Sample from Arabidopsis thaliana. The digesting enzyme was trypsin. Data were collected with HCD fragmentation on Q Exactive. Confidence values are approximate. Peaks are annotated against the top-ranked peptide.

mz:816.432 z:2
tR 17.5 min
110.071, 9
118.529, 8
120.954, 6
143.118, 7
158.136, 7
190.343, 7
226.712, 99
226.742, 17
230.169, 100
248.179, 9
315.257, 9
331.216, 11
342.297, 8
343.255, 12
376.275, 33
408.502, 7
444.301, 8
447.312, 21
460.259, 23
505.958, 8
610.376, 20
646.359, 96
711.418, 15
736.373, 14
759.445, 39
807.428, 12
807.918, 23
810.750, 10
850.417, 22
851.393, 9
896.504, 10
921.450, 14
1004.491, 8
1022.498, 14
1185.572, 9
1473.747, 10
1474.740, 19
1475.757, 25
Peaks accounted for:
230.169,tag ion
331.216,b1
376.275,y1
447.312,y2
460.259,b2
610.376,y3
711.418,y4
736.373,b4
807.428,precursor-H2O 2+
807.918,precursor-NH3 2+
850.417,b5
896.504,y6
921.450,b6
1004.491,b7-H2O
1022.498,b7
1185.572,b8
Candidate peptides:
  (tmt)-TEFENATYAK(tmt) - almost certain, 99%
Modifications: a TMT 6/10/11-plex tag on the N-terminus and a TMT 6/10/11-plex tag on K10
Formula: C68[13C]8H116N14[15N]2O23
Intensity explained: 45%
Backbone bonds with an ion: 8 of 9
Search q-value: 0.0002
Neutral mass: 1630.849 Da